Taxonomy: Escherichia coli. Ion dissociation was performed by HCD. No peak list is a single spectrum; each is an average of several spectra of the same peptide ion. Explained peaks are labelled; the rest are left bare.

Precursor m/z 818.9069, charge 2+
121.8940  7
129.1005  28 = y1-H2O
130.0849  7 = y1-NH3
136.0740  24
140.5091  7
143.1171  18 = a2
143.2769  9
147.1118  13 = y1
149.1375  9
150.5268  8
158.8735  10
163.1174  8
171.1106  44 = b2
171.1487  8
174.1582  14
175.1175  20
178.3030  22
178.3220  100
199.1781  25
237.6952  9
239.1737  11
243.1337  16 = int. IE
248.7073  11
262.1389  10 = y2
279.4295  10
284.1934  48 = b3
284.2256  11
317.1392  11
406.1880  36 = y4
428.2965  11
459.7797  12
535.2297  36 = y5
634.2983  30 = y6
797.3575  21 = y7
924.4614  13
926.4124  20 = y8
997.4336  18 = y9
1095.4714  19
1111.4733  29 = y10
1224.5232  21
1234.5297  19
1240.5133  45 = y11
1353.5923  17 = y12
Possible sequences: {"VALIENAEF(ox)VEGSDK": "99%"}
Mods: oxidation on F9
Source protein: Methionine--tRNA ligase (metG, P00959)
Organism: Escherichia coli
Stretches of unproven order: V1-A2, G12-S13